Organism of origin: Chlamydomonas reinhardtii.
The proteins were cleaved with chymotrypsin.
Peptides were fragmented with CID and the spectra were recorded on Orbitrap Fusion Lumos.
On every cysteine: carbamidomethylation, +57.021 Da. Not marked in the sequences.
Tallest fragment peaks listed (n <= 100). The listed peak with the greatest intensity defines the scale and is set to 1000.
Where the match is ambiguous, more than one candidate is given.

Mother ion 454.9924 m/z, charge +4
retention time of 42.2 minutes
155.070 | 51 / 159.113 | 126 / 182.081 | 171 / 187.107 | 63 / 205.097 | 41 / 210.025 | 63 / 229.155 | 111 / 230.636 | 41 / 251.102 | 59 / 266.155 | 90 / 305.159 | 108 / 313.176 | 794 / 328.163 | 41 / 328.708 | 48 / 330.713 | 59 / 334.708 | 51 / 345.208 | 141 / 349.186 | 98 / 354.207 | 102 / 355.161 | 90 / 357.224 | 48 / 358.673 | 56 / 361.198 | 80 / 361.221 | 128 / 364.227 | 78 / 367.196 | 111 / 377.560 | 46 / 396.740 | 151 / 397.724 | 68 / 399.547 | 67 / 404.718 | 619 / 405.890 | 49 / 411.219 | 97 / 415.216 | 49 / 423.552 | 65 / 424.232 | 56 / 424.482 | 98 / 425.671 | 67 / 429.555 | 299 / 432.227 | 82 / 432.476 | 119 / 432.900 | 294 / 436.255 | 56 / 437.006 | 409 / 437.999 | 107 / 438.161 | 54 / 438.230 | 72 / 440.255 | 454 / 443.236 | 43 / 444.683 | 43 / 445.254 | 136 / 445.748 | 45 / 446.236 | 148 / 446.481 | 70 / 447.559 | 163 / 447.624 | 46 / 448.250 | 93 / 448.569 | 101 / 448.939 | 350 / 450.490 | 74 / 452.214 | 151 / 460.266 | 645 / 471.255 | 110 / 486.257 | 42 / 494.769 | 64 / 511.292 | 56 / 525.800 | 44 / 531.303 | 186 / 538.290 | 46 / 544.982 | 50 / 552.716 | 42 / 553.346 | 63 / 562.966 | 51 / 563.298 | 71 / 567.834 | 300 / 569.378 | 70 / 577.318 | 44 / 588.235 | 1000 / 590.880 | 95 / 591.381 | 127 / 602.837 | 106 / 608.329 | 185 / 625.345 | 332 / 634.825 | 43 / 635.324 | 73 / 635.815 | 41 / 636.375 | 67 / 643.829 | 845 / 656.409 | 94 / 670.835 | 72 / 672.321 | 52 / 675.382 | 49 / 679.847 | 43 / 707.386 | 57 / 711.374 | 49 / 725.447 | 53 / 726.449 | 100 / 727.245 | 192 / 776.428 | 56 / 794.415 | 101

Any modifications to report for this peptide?
No modification to report.

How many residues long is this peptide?
Length: 17 residues.

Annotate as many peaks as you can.
y1 at 205.097, y3++ at 230.636, y4++ at 266.155, b4-NH3 at 355.161, b7++ at 358.673, y2 at 361.198, y11+++ at 405.890, b8++ at 415.216, b13+++ at 429.555, y3-NH3 at 443.236, prec-H2O++++ at 450.490, y3 at 460.266, b5 at 471.255, b15+++ at 486.257, y9++ at 494.769, y4 at 531.303, b16+++ at 538.290, y11++ at 608.329, b13-H2O++ at 634.825, b13++ at 643.829, b14-NH3++ at 670.835

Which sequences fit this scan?
KAGDVMNIKSGNAAVRW
Estimated confidence: firm, 99%

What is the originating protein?
Uncharacterized protein (CHLRE_09g392867v5, A0A2K3DCH9), residues 3619 to 3635; the same sequence is also encoded elsewhere (other genes: 1).

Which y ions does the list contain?
y1, y2, y3, y4, y9 and y11.

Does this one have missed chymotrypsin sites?
None present.

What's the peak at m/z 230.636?
m/z: 230.636 | Ion: y3++ | Description: the last 3 residues (VRW), charge 2+